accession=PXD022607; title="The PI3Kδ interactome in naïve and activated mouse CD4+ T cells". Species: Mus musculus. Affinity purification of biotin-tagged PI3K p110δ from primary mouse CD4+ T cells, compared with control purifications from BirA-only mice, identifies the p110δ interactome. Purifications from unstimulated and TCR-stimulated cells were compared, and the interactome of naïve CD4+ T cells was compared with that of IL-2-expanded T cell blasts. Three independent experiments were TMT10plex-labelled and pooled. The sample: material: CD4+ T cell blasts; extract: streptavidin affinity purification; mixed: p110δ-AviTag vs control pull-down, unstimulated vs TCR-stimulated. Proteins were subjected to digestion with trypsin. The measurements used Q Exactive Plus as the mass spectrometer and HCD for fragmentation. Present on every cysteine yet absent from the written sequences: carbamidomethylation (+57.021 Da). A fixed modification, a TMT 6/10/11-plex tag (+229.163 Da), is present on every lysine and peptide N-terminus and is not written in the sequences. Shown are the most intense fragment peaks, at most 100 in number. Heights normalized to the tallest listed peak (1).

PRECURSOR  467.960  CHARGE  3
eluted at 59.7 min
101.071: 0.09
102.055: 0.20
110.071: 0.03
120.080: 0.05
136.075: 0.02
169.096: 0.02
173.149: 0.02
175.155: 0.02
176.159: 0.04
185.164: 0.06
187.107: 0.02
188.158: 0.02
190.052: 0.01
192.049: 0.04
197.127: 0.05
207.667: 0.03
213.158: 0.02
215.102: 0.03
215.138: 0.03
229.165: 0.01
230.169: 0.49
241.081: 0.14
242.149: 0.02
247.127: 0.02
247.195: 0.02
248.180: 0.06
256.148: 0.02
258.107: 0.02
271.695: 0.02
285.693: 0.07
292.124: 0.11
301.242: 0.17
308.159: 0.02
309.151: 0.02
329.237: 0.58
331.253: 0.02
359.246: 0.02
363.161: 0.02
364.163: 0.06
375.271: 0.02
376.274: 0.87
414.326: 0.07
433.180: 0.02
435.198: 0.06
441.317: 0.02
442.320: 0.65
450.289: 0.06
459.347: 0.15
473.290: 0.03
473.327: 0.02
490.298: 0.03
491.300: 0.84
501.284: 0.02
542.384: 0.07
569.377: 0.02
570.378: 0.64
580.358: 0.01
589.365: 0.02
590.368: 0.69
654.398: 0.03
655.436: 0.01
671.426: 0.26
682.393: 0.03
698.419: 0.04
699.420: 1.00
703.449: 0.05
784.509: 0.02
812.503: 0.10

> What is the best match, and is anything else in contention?
VIQEIVDK, probability 0.99

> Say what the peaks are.
imm Q	101.071
imm E	102.055
internal-IV-CO	185.164
internal-VD-CO	187.107
internal-IV	213.158
internal-VD	215.102
cleaved tag	230.169
internal-IQ	242.149
internal-QE	258.107
a1	301.242
b1	329.237
y1-NH3	359.246
y1	376.274
a2	414.326
b2	442.320
y2-H2O	473.290
y2	491.300
a3	542.384
b3	570.378
y3	590.368
a4	671.426
b4-NH3	682.393
b4	699.420
y4	703.449
a5	784.509
b5	812.503

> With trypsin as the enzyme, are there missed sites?
No site was missed.

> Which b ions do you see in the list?
b1, b2, b3, b4 and b5.

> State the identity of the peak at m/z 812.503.
At m/z 812.503: b5, corresponding to the first 5 residues (VIQEI), charge 1+.